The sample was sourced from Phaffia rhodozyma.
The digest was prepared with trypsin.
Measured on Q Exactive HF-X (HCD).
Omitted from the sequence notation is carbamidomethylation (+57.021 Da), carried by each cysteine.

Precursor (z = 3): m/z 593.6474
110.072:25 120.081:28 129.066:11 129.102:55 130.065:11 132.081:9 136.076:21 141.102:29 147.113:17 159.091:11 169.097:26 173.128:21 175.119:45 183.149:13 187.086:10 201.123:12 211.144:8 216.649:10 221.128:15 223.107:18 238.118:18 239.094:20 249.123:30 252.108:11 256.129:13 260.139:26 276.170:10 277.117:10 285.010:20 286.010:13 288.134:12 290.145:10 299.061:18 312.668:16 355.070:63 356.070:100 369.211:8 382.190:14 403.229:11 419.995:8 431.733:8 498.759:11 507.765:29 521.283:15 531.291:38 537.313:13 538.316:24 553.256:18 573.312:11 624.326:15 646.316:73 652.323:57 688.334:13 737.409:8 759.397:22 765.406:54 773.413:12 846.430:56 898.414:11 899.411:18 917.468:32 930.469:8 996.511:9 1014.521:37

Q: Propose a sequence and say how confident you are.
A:
1) MIHNGVLPASLDQIDR (confidence 99%)

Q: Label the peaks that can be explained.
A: 110.07 is imm H, 175.12 is y1, 238.12 is int. PAS-H2O, 256.13 is int. PAS, 290.15 is y2, 369.21 is int. LPAS, 382.19 is b3, 403.23 is y3, 431.73 is b8²⁺, 498.76 is y9-H2O²⁺, 507.77 is y9²⁺, 531.29 is y4, 553.26 is b5, 624.33 is a6, 646.32 is y5, 652.32 is b6, 737.41 is a7, 759.40 is y6, 765.41 is b7, 846.43 is y7, 917.47 is y8, 996.51 is y9-H2O, 1014.52 is y9